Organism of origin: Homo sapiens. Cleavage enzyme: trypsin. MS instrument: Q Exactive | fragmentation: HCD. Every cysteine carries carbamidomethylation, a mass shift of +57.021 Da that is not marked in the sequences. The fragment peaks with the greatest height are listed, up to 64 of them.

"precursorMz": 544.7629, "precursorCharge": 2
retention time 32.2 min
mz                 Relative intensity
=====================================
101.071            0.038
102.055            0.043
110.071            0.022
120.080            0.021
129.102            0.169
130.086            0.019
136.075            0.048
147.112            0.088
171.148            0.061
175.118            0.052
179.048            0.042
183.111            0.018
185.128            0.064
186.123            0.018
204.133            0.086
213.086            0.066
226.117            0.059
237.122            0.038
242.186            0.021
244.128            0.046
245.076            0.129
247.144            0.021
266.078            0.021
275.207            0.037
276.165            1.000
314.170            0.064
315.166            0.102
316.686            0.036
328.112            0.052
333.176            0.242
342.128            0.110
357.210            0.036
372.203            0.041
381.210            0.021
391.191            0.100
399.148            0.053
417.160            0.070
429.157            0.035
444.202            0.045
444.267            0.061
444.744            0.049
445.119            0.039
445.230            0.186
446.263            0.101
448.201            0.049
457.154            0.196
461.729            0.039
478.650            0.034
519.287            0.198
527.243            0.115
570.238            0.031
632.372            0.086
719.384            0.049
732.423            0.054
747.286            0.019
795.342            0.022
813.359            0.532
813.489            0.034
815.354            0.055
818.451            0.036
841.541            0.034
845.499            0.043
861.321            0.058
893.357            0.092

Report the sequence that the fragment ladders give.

Precursor m/z = 544.7629, charge = 2+, neutral mass = 1087.511 Da.

y ladder, read from the C-terminal end, beginning with water plus a proton (19.018):
y1 175.118: +156.100 = R
y2 276.165: +101.047 = T
y3 391.191: +115.026 = D
y4 519.287: +128.096 = K
y5 632.372: +113.085 = L/I
Between the last y ion and the whole peptide (MH+): 456.15 = a gap that this step does not resolve

The b-ion series, read from the N-terminus, with a start of 1.007 (one proton):
b2 213.086: +212.079 = a mass that would fit D + P
b3 328.112: +115.026 = D
b4 457.154: +129.042 = E
b5 570.238: +113.084 = L/I
b7 813.359: +243.121 = a mass that would fit D + K, or R + S
Step from the final b ion to the whole peptide (MH+ - H2O): 257.15 = a mass that would fit E + K, or R + T

Partial sequence: [212.079 Da]DELKDTR. Read L as L or I.

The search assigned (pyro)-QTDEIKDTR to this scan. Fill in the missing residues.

Gap 212.079 -> (pyro)-QT (212.080)
Whole peptide: calculated 1087.515 Da, measured 1087.511.

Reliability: very high
Peak labels:
m/z 101.071: immonium Q
m/z 102.055: immonium E
m/z 175.118: y(1)
m/z 213.086: b(2)
m/z 242.186: internal IK
m/z 244.128: internal KD
m/z 245.076: internal DE
m/z 276.165: y(2)
m/z 316.686: y(5) 2+
m/z 328.112: b(3)
m/z 357.210: internal IKD
m/z 372.203: y(6)-H2O 2+
m/z 381.210: y(6) 2+
m/z 391.191: y(3)
m/z 429.157: a(4)
m/z 457.154: b(4)
m/z 519.287: y(4)
m/z 570.238: b(5)
m/z 632.372: y(5)
m/z 795.342: b(7)-H2O
m/z 813.359: b(7)